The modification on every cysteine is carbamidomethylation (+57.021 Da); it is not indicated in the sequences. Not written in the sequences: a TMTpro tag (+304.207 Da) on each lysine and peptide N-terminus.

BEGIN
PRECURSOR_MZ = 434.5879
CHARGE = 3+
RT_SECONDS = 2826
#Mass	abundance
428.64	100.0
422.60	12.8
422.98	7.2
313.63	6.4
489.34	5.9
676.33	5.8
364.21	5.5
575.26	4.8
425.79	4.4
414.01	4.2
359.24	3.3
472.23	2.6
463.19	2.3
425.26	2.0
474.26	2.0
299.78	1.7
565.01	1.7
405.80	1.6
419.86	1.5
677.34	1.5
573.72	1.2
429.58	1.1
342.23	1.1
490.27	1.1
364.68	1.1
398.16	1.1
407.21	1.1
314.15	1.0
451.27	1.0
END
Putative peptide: LAHTTDLAR
ID confidence: 99%
Mods: only the fixed ones
Theoretical neutral mass: 1300.7424 Da
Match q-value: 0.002
Source protein: Xylose isomerase-like TIM barrel domain-containing protein (KY5_6938, A0A291QKC0)
Location: 114-122
Neutral mass: 1300.742 Da
Order not shown by the fragments: L1-A2, T5-D6, L7-R9
Fragment annotation: 359.24 (y3) | 575.26 (y5) | 676.33 (y6) | 489.34 (b2) | 313.63 (b3²⁺) | 364.21 (b4²⁺) | 472.23 (b6²⁺) | 428.64 (precursor-H2O³⁺) | 490.27 (b2 13C) | 677.34 (y6 13C)

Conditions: Species sampled: Streptomyces formicae. Experimental condition: material: whole-cell biomass; medium: SFM agar; time: 5 days growth. The protease used was trypsin. The mass spectrometer used was Orbitrap Eclipse, with CID as the fragmentation method. Fragment masses are of low resolution, good to about 0.5 m/z.